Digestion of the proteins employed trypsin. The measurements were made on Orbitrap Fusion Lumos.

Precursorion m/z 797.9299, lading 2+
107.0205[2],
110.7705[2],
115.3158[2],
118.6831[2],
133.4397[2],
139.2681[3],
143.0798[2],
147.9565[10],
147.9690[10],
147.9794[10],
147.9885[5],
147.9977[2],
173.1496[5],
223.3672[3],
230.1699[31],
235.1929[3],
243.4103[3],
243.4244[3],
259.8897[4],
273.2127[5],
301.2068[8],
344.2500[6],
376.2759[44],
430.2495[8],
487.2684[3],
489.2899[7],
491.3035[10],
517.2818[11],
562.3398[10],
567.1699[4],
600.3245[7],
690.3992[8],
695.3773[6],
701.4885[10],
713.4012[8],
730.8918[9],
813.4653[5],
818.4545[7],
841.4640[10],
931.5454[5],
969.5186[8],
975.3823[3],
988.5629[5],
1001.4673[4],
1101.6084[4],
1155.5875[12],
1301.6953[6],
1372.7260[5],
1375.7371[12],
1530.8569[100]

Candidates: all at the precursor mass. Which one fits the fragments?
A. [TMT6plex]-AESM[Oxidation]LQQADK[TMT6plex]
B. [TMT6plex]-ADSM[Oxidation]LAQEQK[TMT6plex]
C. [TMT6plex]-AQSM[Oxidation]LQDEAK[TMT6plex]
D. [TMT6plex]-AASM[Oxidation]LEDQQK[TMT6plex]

The answer is A.

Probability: 0.99
Peaks accounted for: 230.1699: intact tag, 273.2127: a1, 301.2068: b1, 376.2759: y1, 430.2495: b2, 489.2899: a3, 491.3035: y2, 517.2818: b3, 562.3398: y3, 690.3992: y4, 713.4012: b5-CH4SO, 818.4545: y5, 841.4640: b6-CH4SO, 931.5454: y6, 969.5186: b7-CH4SO, 1101.6084: y8-CH4SO, 1155.5875: b9-CH4SO